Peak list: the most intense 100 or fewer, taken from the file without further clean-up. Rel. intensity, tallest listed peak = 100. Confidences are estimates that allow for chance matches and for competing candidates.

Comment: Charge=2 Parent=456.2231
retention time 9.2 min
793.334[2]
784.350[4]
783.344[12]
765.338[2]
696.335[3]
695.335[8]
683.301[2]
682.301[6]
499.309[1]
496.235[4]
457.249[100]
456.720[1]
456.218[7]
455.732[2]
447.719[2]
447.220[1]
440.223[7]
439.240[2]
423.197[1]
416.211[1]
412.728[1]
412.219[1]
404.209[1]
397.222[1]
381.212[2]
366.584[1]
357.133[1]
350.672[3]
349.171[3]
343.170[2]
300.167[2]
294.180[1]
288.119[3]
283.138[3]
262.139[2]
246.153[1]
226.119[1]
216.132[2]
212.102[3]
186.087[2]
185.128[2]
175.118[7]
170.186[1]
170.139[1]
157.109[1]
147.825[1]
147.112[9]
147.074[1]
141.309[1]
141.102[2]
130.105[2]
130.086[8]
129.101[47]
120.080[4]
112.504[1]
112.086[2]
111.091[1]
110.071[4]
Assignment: KTGEFSDK
Chance of being right: 99%
Modifications: none
Monoisotopic mass: 910.4396 Da
Mass error: -8.7 ppm
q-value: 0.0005
Protein: Tripartite motif-containing protein 26 (TRIM26, Q12899)
Protein positions: 282-289
Observed mass: 910.432 Da
Residues whose order the peaks leave open: G3-E4
Peak assignments: 147.11 (y1); 262.14 (y2); 349.17 (y3); 496.24 (y4); 682.30 (y6); 783.34 (y7); 416.21 (b4); 765.34 (b7); 129.10 (y1-H2O); 130.09 (y1-NH3); 447.22 (parent-H2O++); 447.72 (parent-NH3++); 288.12 (int TGE); 120.08 (F immonium); 130.11 (y1-H2O isotope); 683.30 (y6 isotope); 784.35 (y7 isotope)

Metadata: Derived from Homo sapiens. Sample conditions: strain: A549; material: cell lysate immunoprecipitate; extract: anti-FLAG immunoprecipitation. The proteins underwent trypsin digestion. Recorded with HCD fragmentation (instrument: Orbitrap Exploris 480).